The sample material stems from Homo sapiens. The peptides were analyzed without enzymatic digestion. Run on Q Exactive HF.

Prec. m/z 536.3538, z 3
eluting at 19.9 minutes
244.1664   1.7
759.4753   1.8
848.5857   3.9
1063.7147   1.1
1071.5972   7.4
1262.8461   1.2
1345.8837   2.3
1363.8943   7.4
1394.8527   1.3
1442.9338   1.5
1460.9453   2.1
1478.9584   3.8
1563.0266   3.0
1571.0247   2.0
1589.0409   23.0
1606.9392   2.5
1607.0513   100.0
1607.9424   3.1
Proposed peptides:
- KIRKPPKSKKATPK: 90%
Mods: none; Chemical formula: C73H135N23O17; Calculated monoisotopic mass: 1606.0406 Da; Precursor error: -0.7 ppm; Explained intensity: 75%; Species: Homo sapiens; Measured neutral mass: 1606.040 Da; Residues whose order the peaks leave open: I2-K7, S8-K9, K10-A11
Peak identities: 244.1664 y2 | 759.4753 y7 | 848.5857 b7 | 1063.7147 b9 | 1262.8461 b11 | 1345.8837 b12-H2O | 1363.8943 b12 | 1442.9338 b13-H2O | 1460.9453 b13 | 1478.9584 y13 | 1607.0513 parent